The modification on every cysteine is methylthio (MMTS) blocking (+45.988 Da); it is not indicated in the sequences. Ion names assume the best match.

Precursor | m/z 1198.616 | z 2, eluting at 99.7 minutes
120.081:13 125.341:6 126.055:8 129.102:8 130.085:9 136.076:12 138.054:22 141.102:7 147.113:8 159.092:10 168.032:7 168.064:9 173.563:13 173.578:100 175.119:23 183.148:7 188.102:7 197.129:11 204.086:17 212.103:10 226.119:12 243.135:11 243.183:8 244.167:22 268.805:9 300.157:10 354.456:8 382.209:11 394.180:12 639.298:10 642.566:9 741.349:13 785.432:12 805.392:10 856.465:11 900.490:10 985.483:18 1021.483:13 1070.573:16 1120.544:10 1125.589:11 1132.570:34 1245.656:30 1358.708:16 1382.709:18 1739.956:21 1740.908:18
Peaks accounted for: 120.081 [Imm-F]; 129.102 [y1-H2O]; 130.085 [y1-NH3]; 147.113 [y1]; 243.135 [b2]; 244.167 [y2]; 382.209 [internal-PNAV]; 639.298 [b6-H2O]; 785.432 [y7]; 856.465 [y8]; 985.483 [y9]; 1021.483 [b10-NH3]; 1132.570 [y10]; 1245.656 [y11]; 1358.708 [y12]; 1739.956 [y16]
ID: LEEGDLPNAVLLFEAAVQQDPK (90%)
Matched intensity: 36%; Cleavages seen: 10 of 21; Species: Mus musculus; Residues the ladder does not order: L1-E2, E3-L6, P7-V10, A16-D20

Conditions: The sample derives from Mus musculus. Sample conditions: material: lacrimal gland; strain: BALB/c; health: healthy control; time: 38 weeks of age; extract: urea lysate, S-Trap tryptic digest. The proteins had been digested by trypsin. Fragmentation by HCD; spectra measured on Orbitrap Fusion ETD.